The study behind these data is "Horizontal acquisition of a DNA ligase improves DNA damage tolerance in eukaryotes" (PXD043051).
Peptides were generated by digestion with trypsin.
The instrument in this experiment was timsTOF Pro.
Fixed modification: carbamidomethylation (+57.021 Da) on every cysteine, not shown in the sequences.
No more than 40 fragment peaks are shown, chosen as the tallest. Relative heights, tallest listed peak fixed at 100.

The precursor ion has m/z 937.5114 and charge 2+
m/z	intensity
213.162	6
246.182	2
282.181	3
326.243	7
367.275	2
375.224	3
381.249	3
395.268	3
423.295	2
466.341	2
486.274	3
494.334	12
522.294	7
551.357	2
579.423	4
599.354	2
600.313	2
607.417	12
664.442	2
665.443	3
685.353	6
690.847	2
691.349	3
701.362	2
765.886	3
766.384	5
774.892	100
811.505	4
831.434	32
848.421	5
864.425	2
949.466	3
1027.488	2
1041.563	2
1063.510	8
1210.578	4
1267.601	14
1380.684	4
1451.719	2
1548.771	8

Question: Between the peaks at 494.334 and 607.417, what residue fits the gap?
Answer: The observed gap, 113.083, agrees with the residue mass of leucine or isoleucine (L/I), 113.084.

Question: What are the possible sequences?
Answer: VLLPALGFNTYYFEVK, very strong, 99%

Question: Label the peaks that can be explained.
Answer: b2 (213.162), y2 (246.182), internal-LPA (282.181), b3 (326.243), y3 (375.224), internal-LLPA (395.268), b4 (423.295), a5 (466.341), internal-PALGF (486.274), b5 (494.334), y4 (522.294), a6 (579.423), internal-PALGFN (600.313), b6 (607.417), b7 (664.442), y5 (685.353), y11++ (690.847), y13-H2O++ (765.886), y13-NH3++ (766.384), y13++ (774.892), b8 (811.505), y14++ (831.434), y6 (848.421), y7 (949.466), y8 (1063.510), y9 (1210.578), y10 (1267.601), y11 (1380.684), y12 (1451.719), y13 (1548.771)

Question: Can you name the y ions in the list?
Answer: y2, y3, y4, y5, y6, y7, y8, y9, y10, y11, y12, y13 and y14.